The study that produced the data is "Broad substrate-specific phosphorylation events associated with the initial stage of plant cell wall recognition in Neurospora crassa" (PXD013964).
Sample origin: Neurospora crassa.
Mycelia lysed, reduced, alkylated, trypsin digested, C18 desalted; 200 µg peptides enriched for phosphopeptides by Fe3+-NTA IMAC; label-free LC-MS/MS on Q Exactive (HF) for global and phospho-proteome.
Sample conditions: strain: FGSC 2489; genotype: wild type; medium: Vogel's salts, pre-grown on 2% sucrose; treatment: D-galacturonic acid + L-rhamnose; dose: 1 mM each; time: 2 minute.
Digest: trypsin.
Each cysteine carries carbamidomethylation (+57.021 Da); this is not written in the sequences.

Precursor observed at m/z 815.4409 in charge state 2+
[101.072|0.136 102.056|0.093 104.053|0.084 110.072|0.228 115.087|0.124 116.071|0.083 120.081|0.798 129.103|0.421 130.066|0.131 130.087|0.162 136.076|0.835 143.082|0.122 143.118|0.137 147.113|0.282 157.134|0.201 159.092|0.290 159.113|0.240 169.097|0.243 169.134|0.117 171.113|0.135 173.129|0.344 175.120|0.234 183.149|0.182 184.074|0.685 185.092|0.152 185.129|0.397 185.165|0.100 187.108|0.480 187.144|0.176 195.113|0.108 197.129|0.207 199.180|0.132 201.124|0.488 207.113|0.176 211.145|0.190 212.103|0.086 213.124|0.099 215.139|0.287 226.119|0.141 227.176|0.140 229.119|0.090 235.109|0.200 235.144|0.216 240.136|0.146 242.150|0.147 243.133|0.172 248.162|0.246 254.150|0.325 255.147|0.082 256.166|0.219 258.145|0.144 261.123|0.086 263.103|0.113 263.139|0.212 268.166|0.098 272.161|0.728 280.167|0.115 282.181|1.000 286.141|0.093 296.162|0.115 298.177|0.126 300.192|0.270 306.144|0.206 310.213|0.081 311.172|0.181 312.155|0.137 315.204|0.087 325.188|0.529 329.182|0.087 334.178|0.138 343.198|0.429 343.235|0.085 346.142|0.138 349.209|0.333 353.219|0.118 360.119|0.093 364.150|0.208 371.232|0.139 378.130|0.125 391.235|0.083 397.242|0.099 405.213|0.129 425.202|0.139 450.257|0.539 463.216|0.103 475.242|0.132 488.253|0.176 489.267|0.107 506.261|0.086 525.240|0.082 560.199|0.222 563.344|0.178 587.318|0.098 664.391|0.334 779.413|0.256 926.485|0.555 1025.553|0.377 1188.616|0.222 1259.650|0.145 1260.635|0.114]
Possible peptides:
1. VSLAAYVFDTLTTTK: 99%
Elemental formula: C75H120N16O24 | Precursor mass error: +0.7 ppm | Share of listed intensity explained: 50% | Backbone bonds with an ion: 13 of 14 | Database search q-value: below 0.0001 | From protein: chitin synthase (chs-5, Q7RVP6) | Measured neutral mass: 1628.867 Da
Ion assignments: b3-H2O (282.181), Y immonium (136.076), F immonium (120.081), int SLA (272.161), y8 (926.485), y4 (450.257), b2 (187.108), int SLAA (343.198), y1-H2O (129.103), y9 (1025.553), y6 (664.391), y3 (349.209), int SLA-H2O (254.150), y1 (147.113), b3 (300.192), y7 (779.413), y2 (248.162), b2-H2O (169.097), a2 (159.113), y10 (1188.616), int LAA (256.166), int FDT (364.150), int AAY (306.144), y5 (563.344), y1-NH3 (130.087), y11 (1259.650), b4 (371.232), int AYV (334.178), int FDT-H2O (346.142), int AAYV (405.213), b4-H2O (353.219), int VFDT (463.216), b6-H2O (587.318), a4 (343.235)